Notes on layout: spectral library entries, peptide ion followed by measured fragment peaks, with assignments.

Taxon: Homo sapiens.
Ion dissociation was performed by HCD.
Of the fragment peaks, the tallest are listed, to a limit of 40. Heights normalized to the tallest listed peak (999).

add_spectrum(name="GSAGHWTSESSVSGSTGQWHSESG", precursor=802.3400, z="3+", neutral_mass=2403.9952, mz_values=[102.055,129.102,130.086,136.076,147.113,163.071,186.124,285.156,332.160,420.223,516.205,526.214,535.221,596.258,697.305,702.282,720.815,736.272,761.878,782.603,782.852,783.102,887.363,913.380,966.365,988.411,1000.410,1051.421,1057.435,1069.433,1075.440,1087.445,1113.434,1132.465,1168.499,1184.473,1186.514,1201.485,1219.497,1255.508], intensity_values=[191,345,209,559,319,324,372,196,642,245,383,396,225,221,217,318,264,188,739,207,286,257,490,288,399,274,207,193,191,646,195,360,403,477,196,483,203,185,794,999], label=["imm. E","","","","","y2","","","","","y5","","b11-H2O++","b6","b7","y6","","","","","","","y8","b9","","y9","b10","","","b11-H2O","y10","b11","","y11","b12-H2O","","b12","y12-H2O","y12",""])
P(correct): 99%

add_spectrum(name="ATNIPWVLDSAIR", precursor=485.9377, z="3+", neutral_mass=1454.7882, mz_values=[120.081,127.076,129.102,130.065,133.086,145.097,147.113,155.082,159.092,169.122,173.092,175.119,200.140,201.123,229.118,256.144,269.124,271.177,284.139,287.135,288.203,372.224,383.208,400.219,446.272,451.290,455.968,496.994,497.271,528.791,561.299,561.379,655.358,656.364,674.384,683.349,773.452,782.415,855.502,1056.581], intensity_values=[52,126,70,233,137,72,42,55,197,69,48,185,61,55,46,167,132,58,388,186,42,150,148,199,714,118,45,173,46,102,879,44,48,49,999,171,306,61,50,63], label=["","","","","","a2","","b2-H2O","imm. W","","b2","y1","","int(LD-CO)","int(LD)","int(PW-CO)","b3-H2O","y2-NH3","int(PW)","b3","y2","a4","int(PWV)","b4","y4","","","","b5","y9++","y5","","a6","","y6","b6","y7","b7","","y9"])
P(correct): 99%